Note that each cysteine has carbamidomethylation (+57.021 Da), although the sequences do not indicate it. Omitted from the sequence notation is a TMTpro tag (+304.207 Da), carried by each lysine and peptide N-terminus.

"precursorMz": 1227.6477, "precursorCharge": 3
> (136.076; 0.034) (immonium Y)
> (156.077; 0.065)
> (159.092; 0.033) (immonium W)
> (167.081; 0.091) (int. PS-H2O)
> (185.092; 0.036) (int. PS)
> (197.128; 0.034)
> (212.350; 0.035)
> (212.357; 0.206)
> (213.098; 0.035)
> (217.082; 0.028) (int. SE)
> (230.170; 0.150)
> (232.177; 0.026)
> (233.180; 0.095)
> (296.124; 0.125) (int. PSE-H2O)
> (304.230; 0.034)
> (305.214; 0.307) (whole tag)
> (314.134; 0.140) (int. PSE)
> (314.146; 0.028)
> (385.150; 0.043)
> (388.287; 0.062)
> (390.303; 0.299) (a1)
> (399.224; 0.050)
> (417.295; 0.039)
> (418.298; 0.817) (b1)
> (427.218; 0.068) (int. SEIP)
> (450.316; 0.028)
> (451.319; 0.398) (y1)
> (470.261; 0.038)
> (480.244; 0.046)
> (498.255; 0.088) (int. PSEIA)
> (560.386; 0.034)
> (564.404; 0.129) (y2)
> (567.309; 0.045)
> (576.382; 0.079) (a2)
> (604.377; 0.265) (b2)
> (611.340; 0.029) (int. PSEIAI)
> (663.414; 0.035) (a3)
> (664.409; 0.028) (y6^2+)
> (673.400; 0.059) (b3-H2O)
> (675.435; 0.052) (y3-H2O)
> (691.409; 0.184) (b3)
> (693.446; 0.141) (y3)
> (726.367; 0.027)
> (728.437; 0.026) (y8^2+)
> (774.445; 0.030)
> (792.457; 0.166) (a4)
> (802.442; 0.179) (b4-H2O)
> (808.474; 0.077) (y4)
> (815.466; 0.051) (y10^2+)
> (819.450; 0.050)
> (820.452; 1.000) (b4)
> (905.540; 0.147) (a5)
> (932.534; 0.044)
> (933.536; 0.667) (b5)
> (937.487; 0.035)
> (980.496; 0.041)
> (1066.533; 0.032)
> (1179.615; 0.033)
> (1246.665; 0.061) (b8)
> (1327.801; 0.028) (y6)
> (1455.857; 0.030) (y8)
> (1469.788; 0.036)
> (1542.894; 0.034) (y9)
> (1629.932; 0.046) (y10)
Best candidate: LWSEIPSEIAIDDYDSSGASKDEIK
Match confidence: 0.99
Modified residues: only the fixed ones | Formula: C145[13C]21H261N31[15N]6O55 | Intensity explained: 81% | Cleavages seen: 14 of 24 | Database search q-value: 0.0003 | Source protein: Inositol 1,4,5-trisphosphate-gated calcium channel ITPR1 (Itpr1, P29994) | Organism: Rattus norvegicus | Observed mass: 3679.921 Da

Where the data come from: Organism of origin: Rattus norvegicus. Conditions of this sample: material: whole brain. The digest was prepared with trypsin. Instrument and fragmentation method: Orbitrap Fusion, HCD.